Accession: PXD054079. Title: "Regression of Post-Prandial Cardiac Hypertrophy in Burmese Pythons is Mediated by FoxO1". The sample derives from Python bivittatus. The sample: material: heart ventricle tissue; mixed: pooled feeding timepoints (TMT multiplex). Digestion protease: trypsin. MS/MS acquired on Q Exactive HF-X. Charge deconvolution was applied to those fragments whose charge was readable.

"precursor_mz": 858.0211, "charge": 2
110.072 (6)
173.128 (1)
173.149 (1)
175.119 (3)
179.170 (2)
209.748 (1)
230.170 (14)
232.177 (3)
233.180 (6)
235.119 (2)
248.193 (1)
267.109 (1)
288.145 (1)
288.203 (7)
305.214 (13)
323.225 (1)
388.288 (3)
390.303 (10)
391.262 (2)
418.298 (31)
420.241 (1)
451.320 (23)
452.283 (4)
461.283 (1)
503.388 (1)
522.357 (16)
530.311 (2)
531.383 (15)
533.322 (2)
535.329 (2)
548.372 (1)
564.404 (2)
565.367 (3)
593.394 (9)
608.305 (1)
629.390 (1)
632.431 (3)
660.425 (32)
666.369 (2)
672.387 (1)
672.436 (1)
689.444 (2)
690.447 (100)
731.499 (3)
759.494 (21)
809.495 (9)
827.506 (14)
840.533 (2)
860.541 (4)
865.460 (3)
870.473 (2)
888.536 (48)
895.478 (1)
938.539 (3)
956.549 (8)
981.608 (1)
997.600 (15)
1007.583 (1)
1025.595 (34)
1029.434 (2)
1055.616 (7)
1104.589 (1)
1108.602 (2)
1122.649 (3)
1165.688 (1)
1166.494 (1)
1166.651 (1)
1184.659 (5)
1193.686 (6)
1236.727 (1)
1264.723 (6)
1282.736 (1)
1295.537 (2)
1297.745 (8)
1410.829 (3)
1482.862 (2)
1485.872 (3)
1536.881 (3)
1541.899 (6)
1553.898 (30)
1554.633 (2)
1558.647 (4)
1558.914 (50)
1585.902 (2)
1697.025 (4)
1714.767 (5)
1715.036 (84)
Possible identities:
1. (+304.21)-LLEVEHPAAK(+304.21) 99%
Elemental formula: C66[13C]14H133N15[15N]4O21
Precursor error: +0.1 ppm
Cleavages seen: 9 of 9
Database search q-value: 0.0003
Observed mass: 1714.028 Da
Fragment matches: 110.072 (H immonium) | 235.119 (internal HP) | 267.109 (internal EH) | 305.214 (whole tag) | 390.303 (a1) | 418.298 (b1) | 451.320 (y1) | 503.388 (a2) | 522.357 (y2) | 531.383 (b2) | 593.394 (y3) | 632.431 (a3) | 660.425 (b3) | 672.436 (y4-H2O) | 690.447 (y4) | 731.499 (a4) | 759.494 (b4) | 827.506 (y5) | 860.541 (a5) | 888.536 (b5) | 938.539 (y6-H2O) | 956.549 (y6) | 997.600 (a6) | 1007.583 (b6-H2O) | 1025.595 (b6) | 1055.616 (y7) | 1122.649 (b7) | 1165.688 (a8) | 1166.651 (y8-H2O) | 1184.659 (y8) | 1193.686 (b8) | 1236.727 (a9) | 1264.723 (b9) | 1297.745 (y9) | 1715.036 (prec)